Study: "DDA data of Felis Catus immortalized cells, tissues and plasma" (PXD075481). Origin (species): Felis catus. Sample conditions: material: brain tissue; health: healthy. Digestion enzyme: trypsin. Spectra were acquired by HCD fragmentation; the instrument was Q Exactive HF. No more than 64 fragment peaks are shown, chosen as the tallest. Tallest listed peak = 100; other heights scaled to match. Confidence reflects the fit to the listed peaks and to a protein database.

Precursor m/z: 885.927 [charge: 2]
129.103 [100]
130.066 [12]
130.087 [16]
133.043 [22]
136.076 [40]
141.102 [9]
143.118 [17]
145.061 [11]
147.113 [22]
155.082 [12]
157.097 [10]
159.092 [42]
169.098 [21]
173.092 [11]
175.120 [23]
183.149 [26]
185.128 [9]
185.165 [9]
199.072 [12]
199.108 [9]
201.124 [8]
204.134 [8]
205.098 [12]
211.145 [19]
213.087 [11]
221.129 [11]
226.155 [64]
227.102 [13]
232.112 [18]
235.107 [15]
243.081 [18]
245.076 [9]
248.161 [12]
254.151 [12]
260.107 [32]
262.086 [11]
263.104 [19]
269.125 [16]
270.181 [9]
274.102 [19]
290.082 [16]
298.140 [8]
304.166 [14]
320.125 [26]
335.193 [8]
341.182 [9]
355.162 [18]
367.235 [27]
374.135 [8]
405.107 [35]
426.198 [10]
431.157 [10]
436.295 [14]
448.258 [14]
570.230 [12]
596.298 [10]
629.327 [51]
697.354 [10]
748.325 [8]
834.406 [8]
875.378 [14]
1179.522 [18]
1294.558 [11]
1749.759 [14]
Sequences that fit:
- SGEYWC[Carbamidomethyl]VFLPEQAGK [90%]
Calculated mass: 1769.8083 Da
Share of listed intensity explained: 29%
Cleavages seen: 5 of 14
Ions assigned: 147.11 is y1, 204.13 is y2, 629.33 is y6, 145.06 is b2, 274.10 is b3, 129.10 is y1-H2O, 130.09 is y1-NH3, 133.04 is Imm-C(cam), 136.08 is Imm-Y, 159.09 is Imm-W